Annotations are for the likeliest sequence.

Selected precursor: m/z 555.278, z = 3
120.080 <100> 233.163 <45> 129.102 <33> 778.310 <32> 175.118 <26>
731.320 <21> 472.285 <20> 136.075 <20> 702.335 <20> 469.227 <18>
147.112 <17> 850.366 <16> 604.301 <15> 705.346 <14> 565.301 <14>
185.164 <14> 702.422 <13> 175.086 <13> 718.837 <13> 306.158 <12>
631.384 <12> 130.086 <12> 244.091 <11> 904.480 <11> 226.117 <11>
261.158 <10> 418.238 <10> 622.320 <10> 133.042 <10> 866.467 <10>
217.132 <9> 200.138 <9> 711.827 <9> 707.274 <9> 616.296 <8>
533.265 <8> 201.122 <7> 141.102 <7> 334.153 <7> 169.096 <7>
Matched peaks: y1 +K at 147.112, y6 at 631.384, y7 +A at 702.422, y9 +SD at 904.480, y11(2+) +PQ at 565.301, y13(2+) +GG at 622.320, y14(2+) +C(cam) at 702.335, b2 +FL at 261.158, y1-H2O at 129.102, y1-NH3 at 130.086, a2 at 233.163, internal DAG at 244.091, immonium F at 120.080, immonium C(cam) at 133.042
ID: FLC(cam)GGPQSDAGLTGRK
Match probability: 90%
Chemical formula: C70H114N22O23S
Theoretical neutral mass: 1662.8148 Da
Intensity explained: 48%
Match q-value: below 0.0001
Protein match: S-adenosylmethionine synthase (mat2al, A0A671WRS4)
Measured neutral mass: 1662.812 Da

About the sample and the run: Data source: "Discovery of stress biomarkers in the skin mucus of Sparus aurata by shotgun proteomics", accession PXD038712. Organism(s): Sparus aurata. Experimental condition: material: skin mucus; treatment: hypoxia. The peptides come from proteins digested with trypsin. For these measurements the instrument was Q Exactive.